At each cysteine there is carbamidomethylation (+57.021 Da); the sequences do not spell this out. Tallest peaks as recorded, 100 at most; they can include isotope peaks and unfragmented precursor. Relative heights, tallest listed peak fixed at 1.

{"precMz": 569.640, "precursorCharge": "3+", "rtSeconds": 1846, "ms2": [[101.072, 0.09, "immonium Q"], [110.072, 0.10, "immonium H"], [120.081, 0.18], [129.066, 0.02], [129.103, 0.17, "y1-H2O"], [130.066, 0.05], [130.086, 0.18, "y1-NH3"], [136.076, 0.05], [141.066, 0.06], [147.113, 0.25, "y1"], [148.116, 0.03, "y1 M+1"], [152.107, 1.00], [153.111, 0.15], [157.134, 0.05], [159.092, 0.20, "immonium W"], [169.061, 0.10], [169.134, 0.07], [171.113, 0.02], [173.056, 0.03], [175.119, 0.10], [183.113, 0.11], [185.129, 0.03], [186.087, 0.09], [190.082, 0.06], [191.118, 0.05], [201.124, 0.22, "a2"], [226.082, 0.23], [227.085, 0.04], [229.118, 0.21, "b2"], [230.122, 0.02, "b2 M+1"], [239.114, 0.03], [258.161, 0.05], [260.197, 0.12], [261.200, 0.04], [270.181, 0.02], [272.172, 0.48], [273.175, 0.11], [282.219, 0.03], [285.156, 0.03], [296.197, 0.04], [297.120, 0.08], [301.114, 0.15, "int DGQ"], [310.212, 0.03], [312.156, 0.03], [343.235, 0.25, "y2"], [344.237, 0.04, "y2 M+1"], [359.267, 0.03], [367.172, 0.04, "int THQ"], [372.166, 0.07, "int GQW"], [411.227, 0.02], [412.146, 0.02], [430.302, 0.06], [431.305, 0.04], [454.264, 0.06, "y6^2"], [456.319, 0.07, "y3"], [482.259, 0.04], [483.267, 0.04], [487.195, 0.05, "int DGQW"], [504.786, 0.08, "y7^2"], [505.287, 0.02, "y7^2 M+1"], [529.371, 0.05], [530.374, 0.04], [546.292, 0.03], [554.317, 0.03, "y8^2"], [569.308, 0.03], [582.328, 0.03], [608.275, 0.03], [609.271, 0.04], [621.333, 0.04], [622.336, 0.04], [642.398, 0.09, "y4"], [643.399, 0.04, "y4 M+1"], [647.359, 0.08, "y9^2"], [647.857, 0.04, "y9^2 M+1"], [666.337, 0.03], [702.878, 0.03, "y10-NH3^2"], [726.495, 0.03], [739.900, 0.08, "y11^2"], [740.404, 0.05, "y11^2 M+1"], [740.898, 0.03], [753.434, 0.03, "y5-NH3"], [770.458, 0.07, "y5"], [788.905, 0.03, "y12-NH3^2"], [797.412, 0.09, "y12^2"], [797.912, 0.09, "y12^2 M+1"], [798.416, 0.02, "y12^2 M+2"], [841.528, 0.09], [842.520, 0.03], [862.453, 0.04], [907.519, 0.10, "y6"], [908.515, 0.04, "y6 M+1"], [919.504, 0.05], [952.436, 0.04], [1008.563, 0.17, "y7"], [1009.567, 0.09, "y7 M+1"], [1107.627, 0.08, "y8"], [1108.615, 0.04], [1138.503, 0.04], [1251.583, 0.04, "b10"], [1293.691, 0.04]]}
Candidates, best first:
- IDGQWVTHQWLK[+68.0262]K	firm
Matched intensity: 44%
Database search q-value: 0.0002
Protein: 2,3,4,5-tetrahydropyridine-2,6-dicarboxylate N-succinyltransferase (dapD, Q8X8Y7)
Protein positions: 49-61
Organism: Escherichia coli
Residues the ladder does not order: G3-Q4

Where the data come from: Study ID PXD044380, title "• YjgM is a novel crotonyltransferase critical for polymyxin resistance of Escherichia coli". The biological material was derived from Escherichia coli. Conditions of this sample: material: whole-cell protein; genotype: wild type; extract: crotonyl-lysine peptide enrichment. The proteins were cleaved with trypsin. These are HCD spectra acquired on Q Exactive.